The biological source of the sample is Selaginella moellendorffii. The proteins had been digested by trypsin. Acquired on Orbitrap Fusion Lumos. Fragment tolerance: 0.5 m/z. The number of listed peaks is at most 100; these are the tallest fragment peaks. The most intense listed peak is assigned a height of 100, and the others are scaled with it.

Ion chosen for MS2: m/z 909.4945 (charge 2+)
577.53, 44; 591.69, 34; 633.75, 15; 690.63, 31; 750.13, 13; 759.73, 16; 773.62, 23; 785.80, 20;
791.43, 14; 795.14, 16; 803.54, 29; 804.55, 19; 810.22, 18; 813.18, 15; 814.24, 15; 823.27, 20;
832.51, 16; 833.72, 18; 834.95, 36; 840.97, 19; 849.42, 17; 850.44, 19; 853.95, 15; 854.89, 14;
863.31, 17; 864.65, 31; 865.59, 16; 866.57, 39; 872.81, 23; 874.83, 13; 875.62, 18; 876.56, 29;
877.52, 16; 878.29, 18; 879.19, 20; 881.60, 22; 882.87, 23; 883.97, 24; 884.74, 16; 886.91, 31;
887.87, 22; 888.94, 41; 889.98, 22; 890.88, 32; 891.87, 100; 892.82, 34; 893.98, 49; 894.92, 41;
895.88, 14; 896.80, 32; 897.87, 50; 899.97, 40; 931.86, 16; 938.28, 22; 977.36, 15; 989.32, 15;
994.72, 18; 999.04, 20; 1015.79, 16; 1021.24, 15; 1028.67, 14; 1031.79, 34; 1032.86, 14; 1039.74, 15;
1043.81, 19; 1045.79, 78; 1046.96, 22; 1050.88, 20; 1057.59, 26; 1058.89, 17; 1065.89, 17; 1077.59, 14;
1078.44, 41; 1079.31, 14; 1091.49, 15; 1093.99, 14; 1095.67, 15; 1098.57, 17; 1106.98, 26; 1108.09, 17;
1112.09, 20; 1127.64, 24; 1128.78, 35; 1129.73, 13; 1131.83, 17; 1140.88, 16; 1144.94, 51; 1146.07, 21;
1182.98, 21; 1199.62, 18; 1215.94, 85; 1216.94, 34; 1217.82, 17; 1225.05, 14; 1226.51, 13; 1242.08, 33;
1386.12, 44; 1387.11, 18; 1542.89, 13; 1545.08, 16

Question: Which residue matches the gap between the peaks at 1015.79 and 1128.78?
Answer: The residue mass of leucine or isoleucine (L/I) is 113.08, which matches the gap of 112.99.

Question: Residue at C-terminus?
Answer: Arginine (R)

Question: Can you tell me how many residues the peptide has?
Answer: Length: 17 residues.

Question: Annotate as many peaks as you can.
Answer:
577.53	y(5)
690.63	y(6)
931.86	y(8)
1045.79	y(9)
1144.94	y(10)
1215.94	y(11)
1386.12	y(13)
750.13	y(14)^2+
773.62	b(8)
1015.79	b(10)
1128.78	b(11)
1545.08	b(15)
1046.96	y(9) M+1
1129.73	b(11) M+1
1146.07	y(10) M+1
1216.94	y(11) M+1
1387.11	y(13) M+1

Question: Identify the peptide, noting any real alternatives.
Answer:
* TSMIGIAVNQLIDTSVR, probability 99%

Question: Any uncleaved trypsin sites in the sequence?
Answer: Count: 0.